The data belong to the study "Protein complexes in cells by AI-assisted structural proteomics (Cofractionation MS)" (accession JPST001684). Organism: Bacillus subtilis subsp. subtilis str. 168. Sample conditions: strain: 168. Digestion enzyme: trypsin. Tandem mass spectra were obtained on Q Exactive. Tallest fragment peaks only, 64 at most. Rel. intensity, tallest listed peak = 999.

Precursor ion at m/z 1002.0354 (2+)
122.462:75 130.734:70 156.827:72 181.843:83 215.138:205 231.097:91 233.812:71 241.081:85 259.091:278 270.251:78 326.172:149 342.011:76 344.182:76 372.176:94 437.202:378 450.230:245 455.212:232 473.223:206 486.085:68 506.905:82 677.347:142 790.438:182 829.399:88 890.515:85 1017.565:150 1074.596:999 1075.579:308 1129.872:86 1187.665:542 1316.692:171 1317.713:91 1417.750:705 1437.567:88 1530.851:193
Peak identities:
mz,ion
215.138,internal LT
231.097,a2
241.081,b2-H2O
259.091,b2
344.182,a3
372.176,b3
450.230,y4
455.212,b4-H2O
473.223,b4
677.347,y6
790.438,y7
1017.565,y9
1074.596,y10
1187.665,y11
1316.692,y12
1417.750,y13
1530.851,y14
Hits: {"EELTLTEIGQVLNLSTSR": 0.99}
Elemental formula: C85H147N23O32 | Calculated monoisotopic mass: 2002.0582 Da | Share of listed intensity explained: 70% | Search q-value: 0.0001 | Source protein: RNA polymerase sigma-D factor (sigD, P10726) | Position in protein: 216-233 | Taxon: Bacillus subtilis | Residues the ladder does not order: Q10-V11, N13-L14, S15-R18